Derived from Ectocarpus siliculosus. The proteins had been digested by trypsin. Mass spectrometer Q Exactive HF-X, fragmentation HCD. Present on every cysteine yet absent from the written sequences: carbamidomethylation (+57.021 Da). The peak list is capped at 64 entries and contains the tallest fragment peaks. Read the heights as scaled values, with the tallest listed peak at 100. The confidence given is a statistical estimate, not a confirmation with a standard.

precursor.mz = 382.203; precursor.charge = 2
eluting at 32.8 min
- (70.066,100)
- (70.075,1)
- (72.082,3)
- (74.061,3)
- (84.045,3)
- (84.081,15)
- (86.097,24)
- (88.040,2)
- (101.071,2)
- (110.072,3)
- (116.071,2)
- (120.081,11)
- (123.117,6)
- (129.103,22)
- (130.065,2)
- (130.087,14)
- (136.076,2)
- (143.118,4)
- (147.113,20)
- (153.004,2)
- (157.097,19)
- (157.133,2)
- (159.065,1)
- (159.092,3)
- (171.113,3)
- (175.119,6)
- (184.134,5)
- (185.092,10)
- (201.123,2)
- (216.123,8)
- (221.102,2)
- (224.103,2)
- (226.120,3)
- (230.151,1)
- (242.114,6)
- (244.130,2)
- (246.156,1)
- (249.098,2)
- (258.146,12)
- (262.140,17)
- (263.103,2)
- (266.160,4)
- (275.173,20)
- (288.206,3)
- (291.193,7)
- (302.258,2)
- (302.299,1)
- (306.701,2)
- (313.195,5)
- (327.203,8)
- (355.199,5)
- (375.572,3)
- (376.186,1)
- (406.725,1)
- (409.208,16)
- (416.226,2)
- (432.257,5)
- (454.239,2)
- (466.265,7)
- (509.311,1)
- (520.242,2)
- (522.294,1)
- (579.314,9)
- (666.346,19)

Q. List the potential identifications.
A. TVGPFDK (confidence 0.90)

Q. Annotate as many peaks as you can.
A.
ion	m/z
imm(P)	70.066
imm(V)	72.082
a1	74.061
imm(K-NH3)	84.081
imm(D)	88.040
imm(F)	120.081
y1-H2O	129.103
y1-NH3	130.087
y1	147.113
int(VG)	157.097
b2	201.123
a3	230.151
y2-H2O	244.130
b3	258.146
y2	262.140
int(FD)	263.103
a4	327.203
b4	355.199
y3	409.208